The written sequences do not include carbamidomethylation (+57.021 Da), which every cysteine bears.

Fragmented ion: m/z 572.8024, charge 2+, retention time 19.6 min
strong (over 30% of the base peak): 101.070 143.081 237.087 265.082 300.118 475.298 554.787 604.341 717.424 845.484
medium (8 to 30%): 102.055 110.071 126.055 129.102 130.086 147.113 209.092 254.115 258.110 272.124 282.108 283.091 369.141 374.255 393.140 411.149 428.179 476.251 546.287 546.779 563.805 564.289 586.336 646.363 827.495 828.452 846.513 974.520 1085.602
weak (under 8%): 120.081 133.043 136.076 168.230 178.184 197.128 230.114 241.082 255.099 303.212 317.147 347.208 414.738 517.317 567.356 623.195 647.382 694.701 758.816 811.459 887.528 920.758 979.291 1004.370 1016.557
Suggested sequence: [+42.0106]-QEQLETARK
Reliability: 0.99
Mods: acetylation on the N-terminus
Elemental formula: C47H81N15O18
Theoretical neutral mass: 1143.5884 Da
Bond coverage: 8 of 8
Protein: Glycerol-3-phosphate dehydrogenase, mitochondrial (GPD2, P43304)
Residues: 589-597
Measured neutral mass: 1143.590 Da
Order taken from the database: none
Explained peaks: 101.07: Imm-Q | 102.06: Imm-E | 129.10: y1-H2O | 130.09: y1-NH3 | 143.08: a1 | 147.11: y1 | 230.11: EQ-CO internal | 258.11: EQ internal | 272.12: a2 | 282.11: b2-H2O | 283.09: b2-NH3 | 300.12: b2 | 303.21: y2 | 374.26: y3 | 411.15: b3-NH3 | 428.18: b3 | 475.30: y4 | 564.29: prec-NH3²⁺ | 604.34: y5 | 717.42: y6 | 828.45: y7-NH3 | 845.48: y7 | 974.52: y8

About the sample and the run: Organism: Homo sapiens. Protease used: trypsin. The data were collected using HCD fragmentation.